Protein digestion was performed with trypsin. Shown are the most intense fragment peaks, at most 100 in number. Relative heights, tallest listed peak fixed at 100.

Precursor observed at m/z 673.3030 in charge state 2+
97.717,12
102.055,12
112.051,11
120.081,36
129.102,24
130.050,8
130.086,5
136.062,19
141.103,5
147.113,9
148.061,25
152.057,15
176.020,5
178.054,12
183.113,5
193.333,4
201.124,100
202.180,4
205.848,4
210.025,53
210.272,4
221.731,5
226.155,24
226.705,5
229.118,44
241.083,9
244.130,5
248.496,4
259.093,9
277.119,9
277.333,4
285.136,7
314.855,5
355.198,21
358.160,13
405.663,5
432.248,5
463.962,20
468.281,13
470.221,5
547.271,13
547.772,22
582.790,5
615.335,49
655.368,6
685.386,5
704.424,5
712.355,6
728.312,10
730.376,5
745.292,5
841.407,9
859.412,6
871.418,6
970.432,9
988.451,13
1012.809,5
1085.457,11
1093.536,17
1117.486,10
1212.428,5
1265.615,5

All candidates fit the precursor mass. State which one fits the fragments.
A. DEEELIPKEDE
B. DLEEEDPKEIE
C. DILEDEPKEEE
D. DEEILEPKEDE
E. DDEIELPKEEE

(B)

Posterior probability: 0.99
What each peak is: 102.055 imm E | 130.050 y(1)-H2O | 148.061 y(1) | 201.124 a(2) | 229.118 b(2) | 355.198 internal PKE | 358.160 b(3) | 468.281 internal PKEI | 470.221 internal EDPK | 615.335 y(5) | 712.355 y(6)-H2O | 730.376 y(6) | 841.407 y(7)-H2O | 859.412 y(7) | 970.432 y(8)-H2O | 988.451 y(8) | 1085.457 b(9) | 1117.486 y(9)